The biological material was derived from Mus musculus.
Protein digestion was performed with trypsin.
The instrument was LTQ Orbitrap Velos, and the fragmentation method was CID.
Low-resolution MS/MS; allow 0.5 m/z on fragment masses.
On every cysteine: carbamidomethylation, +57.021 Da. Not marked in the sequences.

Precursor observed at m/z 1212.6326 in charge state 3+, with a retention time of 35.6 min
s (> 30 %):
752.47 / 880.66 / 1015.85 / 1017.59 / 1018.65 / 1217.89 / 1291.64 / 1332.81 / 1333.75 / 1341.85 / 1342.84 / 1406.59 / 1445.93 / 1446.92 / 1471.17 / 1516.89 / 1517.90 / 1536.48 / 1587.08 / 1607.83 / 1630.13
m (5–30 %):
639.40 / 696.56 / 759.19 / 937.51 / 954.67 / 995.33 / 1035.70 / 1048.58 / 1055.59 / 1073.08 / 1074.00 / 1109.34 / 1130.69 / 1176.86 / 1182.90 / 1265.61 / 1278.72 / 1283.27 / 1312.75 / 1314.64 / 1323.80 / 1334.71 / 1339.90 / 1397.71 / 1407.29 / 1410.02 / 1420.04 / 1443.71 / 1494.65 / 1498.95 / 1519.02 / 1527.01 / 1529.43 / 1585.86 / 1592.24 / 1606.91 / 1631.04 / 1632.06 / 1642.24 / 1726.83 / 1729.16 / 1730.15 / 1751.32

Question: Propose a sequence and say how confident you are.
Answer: {"K(+8.01)DTLTEEETQFYIAETVLAIDSIHQLGFIHR(+10.01)": "99%"}

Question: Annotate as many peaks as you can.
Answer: 639.40 [y5]; 752.47 [y6]; 880.66 [y7]; 1017.59 [y8]; 1130.69 [y9]; 1217.89 [y10]; 1332.81 [y11]; 1445.93 [y12]; 1516.89 [y13]; 759.19 [y13++]; 1630.13 [y14]; 1729.16 [y15]; 1015.85 [y18++]; 1291.64 [y22++]; 1341.85 [y23++]; 1406.59 [y24++]; 1471.17 [y25++]; 1585.86 [y27++]; 1642.24 [y28++]; 696.56 [b6]; 1055.59 [b9]; 1606.91 [b13]; 1726.83 [b30++]; 1498.95 [y13-H2O]; 937.51 [b8-NH3]; 1312.75 [b11-H2O]; 954.67 [b16++ or b8]; 1018.65 [y8 iso1]; 1333.75 [y11 iso1]; 1446.92 [y12 iso1]; 1517.90 [y13 iso1]; 1631.04 [y14 iso1]; 1730.15 [y15 iso1]

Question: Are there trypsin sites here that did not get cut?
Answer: No missed cleavages.